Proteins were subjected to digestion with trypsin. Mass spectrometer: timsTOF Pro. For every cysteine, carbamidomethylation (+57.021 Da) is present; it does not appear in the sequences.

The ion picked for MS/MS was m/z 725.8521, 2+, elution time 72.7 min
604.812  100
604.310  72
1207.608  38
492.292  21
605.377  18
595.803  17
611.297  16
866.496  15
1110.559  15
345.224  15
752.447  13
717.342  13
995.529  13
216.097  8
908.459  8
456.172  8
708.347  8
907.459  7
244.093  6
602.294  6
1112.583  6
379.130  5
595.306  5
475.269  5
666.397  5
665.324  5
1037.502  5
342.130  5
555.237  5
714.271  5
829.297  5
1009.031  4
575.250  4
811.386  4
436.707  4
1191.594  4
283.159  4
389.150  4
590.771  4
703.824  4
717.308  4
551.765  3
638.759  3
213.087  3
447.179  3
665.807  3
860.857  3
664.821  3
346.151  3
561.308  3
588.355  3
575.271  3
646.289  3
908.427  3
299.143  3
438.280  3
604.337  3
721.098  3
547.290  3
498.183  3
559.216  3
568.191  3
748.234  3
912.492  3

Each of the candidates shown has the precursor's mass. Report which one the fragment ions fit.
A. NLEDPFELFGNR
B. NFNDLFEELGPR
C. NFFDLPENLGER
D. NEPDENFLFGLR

Choice D, NEPDENFLFGLR.

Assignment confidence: 0.99
Ions assigned:
- y3, 345.224
- y4, 492.292
- y5, 605.377
- y6, 752.447
- y7, 866.496
- y8, 995.529
- y9, 1110.559
- y10, 1207.608
- y10(2+), 604.310
- b2, 244.093
- b4, 456.172
- y4-NH3, 475.269
- y5-NH3, 588.355
- y10-H2O(2+), 595.306
- y10-NH3(2+), 595.803
- b5-NH3, 568.191
- b7-NH3, 829.297
- a2, 216.097
- prec-NH3(2+), 717.342
- internal PD, 213.087
- internal EPD, 342.130
- y10(2+) 13C, 604.812